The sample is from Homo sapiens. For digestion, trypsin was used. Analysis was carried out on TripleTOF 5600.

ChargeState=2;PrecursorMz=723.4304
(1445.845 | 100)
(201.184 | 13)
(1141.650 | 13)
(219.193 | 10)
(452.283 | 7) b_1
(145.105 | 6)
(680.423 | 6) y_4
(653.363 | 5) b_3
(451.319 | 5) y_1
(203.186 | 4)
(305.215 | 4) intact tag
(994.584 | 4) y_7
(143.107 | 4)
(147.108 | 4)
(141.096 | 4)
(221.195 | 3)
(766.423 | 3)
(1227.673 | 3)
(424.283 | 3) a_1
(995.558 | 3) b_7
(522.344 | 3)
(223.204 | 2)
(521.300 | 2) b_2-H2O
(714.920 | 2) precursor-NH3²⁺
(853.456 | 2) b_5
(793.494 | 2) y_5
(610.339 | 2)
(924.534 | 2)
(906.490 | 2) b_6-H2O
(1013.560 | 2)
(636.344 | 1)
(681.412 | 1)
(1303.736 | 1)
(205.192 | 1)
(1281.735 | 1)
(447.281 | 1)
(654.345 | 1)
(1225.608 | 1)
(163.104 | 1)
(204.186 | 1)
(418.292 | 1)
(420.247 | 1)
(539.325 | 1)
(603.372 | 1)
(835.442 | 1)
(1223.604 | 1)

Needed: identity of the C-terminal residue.
Residue: lysine (K).

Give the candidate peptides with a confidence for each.
(+304.21)-FSNISAAK(+304.21)
Match confidence: 99%